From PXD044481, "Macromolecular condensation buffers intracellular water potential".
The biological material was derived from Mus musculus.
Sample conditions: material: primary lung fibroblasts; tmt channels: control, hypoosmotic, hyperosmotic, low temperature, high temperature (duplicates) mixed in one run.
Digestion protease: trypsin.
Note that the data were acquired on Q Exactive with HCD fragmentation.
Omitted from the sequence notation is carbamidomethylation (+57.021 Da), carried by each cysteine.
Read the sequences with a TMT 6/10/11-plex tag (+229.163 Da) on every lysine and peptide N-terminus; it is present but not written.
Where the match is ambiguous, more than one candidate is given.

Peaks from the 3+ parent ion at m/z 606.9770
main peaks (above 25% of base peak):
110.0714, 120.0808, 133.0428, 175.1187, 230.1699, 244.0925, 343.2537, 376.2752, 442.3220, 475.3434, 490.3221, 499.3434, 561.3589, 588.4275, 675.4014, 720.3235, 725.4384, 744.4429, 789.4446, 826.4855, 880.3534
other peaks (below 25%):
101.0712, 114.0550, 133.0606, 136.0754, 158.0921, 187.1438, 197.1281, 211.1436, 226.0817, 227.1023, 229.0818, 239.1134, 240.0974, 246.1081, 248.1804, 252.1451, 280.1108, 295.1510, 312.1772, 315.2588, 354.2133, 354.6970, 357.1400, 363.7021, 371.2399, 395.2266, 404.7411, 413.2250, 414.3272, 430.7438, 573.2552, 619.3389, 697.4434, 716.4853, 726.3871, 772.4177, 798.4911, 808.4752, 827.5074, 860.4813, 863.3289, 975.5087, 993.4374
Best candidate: LVGPETLCFCTHR 99%
Molecular formula: C76[13C]4H128N21[15N]O22S2 | Calculated mass: 1817.9120 Da | Precursor mass error: -1.5 ppm | Share of listed intensity explained: 52% | Backbone bonds with an ion: 11 of 12 | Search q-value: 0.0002 | Protein's organism: Mus musculus | Measured neutral mass: 1817.909 Da | Residues the ladder does not order: P4-E5
What each peak is: 110.07 imm. H; 120.08 imm. F; 133.04 imm. C(cam); 158.09 y1-17; 175.12 y1; 227.10 int PE; 230.17 intact tag; 239.11 int TH; 295.15 y2-17; 312.18 y2; 315.26 a1; 343.25 b1; 413.23 y3; 414.33 a2; 442.32 b2; 499.34 b3; 573.26 y4; 697.44 a5; 720.32 y5; 725.44 b5; 798.49 a6; 808.48 b6-18; 826.49 b6; 863.33 y6-17; 880.35 y6; 993.44 y7